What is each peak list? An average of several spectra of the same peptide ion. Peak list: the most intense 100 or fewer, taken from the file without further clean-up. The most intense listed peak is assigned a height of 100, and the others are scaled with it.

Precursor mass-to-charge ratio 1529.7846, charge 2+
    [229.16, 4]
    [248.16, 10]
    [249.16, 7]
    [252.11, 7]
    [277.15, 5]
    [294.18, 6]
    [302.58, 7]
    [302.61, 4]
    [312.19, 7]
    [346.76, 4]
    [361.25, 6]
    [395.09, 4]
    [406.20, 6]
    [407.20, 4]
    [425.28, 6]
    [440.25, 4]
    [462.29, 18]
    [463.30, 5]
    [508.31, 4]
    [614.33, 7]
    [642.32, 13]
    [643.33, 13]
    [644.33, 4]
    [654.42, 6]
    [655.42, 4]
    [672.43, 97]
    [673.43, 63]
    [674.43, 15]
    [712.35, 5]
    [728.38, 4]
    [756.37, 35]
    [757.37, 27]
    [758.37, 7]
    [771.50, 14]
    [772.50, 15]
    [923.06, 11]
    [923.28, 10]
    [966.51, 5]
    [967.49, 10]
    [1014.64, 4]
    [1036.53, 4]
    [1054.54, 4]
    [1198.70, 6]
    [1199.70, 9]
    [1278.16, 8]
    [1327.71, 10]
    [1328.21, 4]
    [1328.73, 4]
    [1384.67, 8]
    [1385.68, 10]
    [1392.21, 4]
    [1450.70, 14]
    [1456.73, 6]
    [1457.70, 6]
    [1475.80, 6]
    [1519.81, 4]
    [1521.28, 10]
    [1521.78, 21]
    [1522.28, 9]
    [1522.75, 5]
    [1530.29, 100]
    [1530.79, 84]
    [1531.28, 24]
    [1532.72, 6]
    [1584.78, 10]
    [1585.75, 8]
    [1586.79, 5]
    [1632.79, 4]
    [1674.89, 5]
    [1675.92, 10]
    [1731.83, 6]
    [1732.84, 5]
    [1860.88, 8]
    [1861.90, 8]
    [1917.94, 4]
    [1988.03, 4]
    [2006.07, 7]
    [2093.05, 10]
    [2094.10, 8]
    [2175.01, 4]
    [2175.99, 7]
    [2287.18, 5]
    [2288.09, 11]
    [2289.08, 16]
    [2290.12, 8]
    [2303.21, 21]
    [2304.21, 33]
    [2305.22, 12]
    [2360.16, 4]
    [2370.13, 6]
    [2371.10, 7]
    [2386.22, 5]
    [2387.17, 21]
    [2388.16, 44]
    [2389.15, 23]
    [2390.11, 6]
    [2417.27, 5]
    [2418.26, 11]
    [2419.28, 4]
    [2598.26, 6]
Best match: YIEVHNPLSTTEAQ(+0.98)FEGQEIVPITLTK - high; alternatively YIEVHNPLSTTEAQFEGQ(+0.98)EIVPITLTK - very low
Positional isomers that this scan does not fully resolve.
Modified residues: deamidation on Q14
Molecular formula: C138H216N32O46
Cleavages seen: 19 of 26
From protein: Probable L,D-transpeptidase YbiS (ybiS, P0AAX8)
Location: 249-275
Organism: Escherichia coli
Residues whose order the peaks leave open: Y1-I2, V4-H5, P7-L8, T10-E12, Q18-E19, P22-I23
Peaks accounted for for the first candidate:
y2 248.16
int HN 252.11
b2 277.15
int PIT-H2O 294.18
int PIT 312.19
y3 361.25
b3 406.20
int PITL 425.28
y4 462.29
y4 iso1 463.30
a5 614.33
b5 642.32
y6-H2O 654.42
y6-H2O iso1 655.42
y6 672.43
y6 iso1 673.43
y6 iso2 674.43
b13²⁺ 728.38
b6 756.37
b6 iso1 757.37
b6 iso2 758.37
y7 771.50
b8 966.51
b9-NH3 1036.53
y11 1198.70
y12 1327.71
y12 iso1 1328.73
b12 1384.67
b12 iso1 1385.68
b26²⁺ 1456.73
parent-NH3²⁺ 1521.28
parent-NH3²⁺ iso1 1521.78
parent-NH3²⁺ iso2 1522.28
b14 1584.78
y14-NH3 1586.79
y15 1674.89
y15 iso1 1675.92
b15 1731.83
b15 iso1 1732.84
b16 1860.88
b16 iso1 1861.90
b17 1917.94
y18-H2O 1988.03
y18 2006.07
y19 2093.05
b19 2175.01
b19 iso1 2175.99
b20 2288.09
b20 iso1 2289.08
y21 2303.21
y21 iso1 2304.21
y21 iso2 2305.22
b21-NH3 2370.13
b21-NH3 iso1 2371.10
b21 2387.17
b21 iso1 2388.16
b21 iso2 2389.15
y22 2417.27
y22 iso1 2418.26
y22 iso2 2419.28

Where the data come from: Species of origin: Escherichia coli. Peptides were fragmented with HCD.